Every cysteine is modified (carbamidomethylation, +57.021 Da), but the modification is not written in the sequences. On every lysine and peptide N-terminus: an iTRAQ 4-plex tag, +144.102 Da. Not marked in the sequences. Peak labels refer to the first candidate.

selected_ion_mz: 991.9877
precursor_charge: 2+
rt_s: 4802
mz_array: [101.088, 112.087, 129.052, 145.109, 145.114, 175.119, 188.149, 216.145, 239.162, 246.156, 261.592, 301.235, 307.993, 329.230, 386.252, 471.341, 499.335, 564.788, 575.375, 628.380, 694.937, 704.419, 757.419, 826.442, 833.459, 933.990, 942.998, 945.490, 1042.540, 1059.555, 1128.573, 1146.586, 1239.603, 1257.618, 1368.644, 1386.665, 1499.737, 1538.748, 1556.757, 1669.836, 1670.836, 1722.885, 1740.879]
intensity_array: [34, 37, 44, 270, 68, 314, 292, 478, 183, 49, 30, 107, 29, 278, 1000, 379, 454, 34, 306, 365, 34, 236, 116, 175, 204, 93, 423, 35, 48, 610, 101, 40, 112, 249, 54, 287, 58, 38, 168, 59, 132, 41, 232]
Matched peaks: 175.119 (y1) | 246.156 (y2) | 575.375 (y4) | 704.419 (y5) | 833.459 (y6) | 1059.555 (y8) | 216.145 (b1) | 329.230 (b2) | 386.252 (b3) | 499.335 (b4) | 628.380 (b5) | 757.419 (b6) | 1128.573 (y9-H3PO4) | 564.788 (y9-H3PO4++) | 1257.618 (y10-H3PO4) | 1386.665 (y11-H3PO4) | 1499.737 (y12-H3PO4) | 1556.757 (y13-H3PO4) | 826.442 (b7-H3PO4) | 188.149 (a1) | 301.235 (a2) | 471.341 (a4) | 942.998 (prec-H3PO4++) | 112.087 (immonium R-NH3) | 145.109 (cleaved tag)
Candidates, best first: {"ALGLEES[Phospho]PEEEGKAR": 0.99}
Mods: phosphorylation on S7 | Formula: C75[13C]6H136N21[15N]2O32P | Calculated mass: 1981.9601 Da | Error: +0.4 ppm | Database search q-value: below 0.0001 | Source protein: Microtubule-associated protein 1A (Map1a, Q9QYR6) | Position in protein: 1600-1614 | Measured neutral mass: 1981.961 Da | Order not shown by the fragments: P8-E9, G12-K13

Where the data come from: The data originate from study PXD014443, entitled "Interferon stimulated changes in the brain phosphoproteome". Material from Mus musculus was analysed. The sample: material: primary astrocytes; extract: singly phosphorylated peptides; fraction: 2. Proteolysis: trypsin. Run on Q Exactive.